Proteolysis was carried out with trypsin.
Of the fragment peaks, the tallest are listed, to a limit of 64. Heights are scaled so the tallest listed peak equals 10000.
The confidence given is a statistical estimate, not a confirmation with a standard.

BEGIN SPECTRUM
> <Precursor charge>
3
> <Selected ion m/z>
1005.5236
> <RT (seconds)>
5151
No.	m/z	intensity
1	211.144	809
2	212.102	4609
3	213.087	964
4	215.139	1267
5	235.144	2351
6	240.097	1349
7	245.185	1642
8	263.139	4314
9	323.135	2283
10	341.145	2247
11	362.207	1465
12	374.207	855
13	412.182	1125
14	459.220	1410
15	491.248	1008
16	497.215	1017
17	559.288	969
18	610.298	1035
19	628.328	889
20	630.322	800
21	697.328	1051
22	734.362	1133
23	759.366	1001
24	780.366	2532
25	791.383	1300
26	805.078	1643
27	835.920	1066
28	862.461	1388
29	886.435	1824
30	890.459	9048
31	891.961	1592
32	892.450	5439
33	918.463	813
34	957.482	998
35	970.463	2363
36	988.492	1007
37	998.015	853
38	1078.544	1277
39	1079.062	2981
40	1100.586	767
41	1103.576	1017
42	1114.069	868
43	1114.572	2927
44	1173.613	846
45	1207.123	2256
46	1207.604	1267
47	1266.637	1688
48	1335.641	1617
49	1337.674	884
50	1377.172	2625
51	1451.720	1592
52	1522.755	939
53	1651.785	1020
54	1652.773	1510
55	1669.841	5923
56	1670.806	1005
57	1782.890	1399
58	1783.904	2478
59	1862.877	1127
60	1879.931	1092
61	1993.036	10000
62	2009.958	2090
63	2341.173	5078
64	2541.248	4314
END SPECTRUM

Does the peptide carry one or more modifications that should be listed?
No, there is none to report.

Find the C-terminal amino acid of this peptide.
Leucine or isoleucine [L/I].

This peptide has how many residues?
Residue count: 27.

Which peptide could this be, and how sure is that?
VYVEKDGVPVSPFHDIPLYANAEQTIL, near certain, 99%

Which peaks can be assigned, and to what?
245.185 (y2); 263.139 (b2); 362.207 (b3); 491.248 (b4); 734.362 (b6); 791.383 (b7); 890.459 (b8); 1173.613 (b11); 1669.841 (b15); 1782.890 (b16); 891.961 (b16 2+); 1879.931 (b17); 1993.036 (b18); 1078.544 (b19 2+); 1114.069 (b20 2+); 2341.173 (b21); 2541.248 (b23); 1103.576 (y20-H2O 2+); 1651.785 (b15-H2O); 1652.773 (b15-NH3); 988.492 (b18-NH3 2+); 1377.172 (b25-NH3 2+); 235.144 (a2); 862.461 (a8); 211.144 (int(IP)); 215.139 (int(TI)); 374.207 (int(PLY)); 497.215 (int(PFHD)); 559.288 (int(PLYAN)); 610.298 (int(PFHDI)); 630.322 (int(PLYANA)); 1783.904 (b16 M+1)

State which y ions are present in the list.
y2.